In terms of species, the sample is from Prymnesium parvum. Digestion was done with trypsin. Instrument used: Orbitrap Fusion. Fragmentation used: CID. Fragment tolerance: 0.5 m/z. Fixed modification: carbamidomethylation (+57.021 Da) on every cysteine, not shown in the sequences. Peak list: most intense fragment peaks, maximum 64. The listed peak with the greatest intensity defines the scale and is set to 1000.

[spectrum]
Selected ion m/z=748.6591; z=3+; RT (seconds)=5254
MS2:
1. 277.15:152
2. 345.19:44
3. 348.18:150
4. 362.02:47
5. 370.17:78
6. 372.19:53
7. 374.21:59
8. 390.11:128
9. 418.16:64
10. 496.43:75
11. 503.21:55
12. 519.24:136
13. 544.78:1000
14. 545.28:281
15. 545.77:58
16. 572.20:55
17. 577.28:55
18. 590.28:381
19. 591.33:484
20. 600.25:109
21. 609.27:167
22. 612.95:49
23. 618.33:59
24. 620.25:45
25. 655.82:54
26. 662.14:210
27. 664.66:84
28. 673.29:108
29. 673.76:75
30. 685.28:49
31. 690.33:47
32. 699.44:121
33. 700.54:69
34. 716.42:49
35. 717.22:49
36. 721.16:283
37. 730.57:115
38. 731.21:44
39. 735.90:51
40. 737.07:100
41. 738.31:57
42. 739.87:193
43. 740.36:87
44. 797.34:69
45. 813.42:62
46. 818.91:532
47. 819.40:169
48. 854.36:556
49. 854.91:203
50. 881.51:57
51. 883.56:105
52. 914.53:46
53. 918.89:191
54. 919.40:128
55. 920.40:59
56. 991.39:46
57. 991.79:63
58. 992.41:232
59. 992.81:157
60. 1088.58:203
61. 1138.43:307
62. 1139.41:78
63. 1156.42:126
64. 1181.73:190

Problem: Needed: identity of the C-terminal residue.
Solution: Residue: arginine (R).

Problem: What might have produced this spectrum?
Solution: EMFEAMCQEPPFETDVKR
Conf.: confident, 99%

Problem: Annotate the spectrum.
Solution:
y5 618.33
y6²⁺ +E 374.21
y8 +PF 991.39
y9 +P 1088.58
y9²⁺ 544.78
y10²⁺ +E 609.27
y11²⁺ +Q 673.29
y13²⁺ +MC 818.91
y14²⁺ +A 854.36
y15²⁺ +E 918.89
y16²⁺ +F 992.41
y16³⁺ 662.14
b9 1156.42
b3-H2O 390.11
b4-H2O 519.24
b5-H2O 590.28
b6-H2O 721.16
b9-H2O 1138.43
b12-H2O²⁺ 740.36
y5-H2O or y10-H2O²⁺ 600.25

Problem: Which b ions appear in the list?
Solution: b9.

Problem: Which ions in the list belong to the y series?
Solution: y5, y6, y8, y9, y10, y11, y13, y14, y15 and y16.

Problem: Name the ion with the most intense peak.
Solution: Assignment for m/z 544.78: y9²⁺, i.e. the last 9 residues (PPFETDVKR), charge 2+.

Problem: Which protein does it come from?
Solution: phosphoglycerate mutase (2,3-diphosphoglycerate-independent) (AB1Y20_001712, A0AB34KCV0), residues 266 to 283.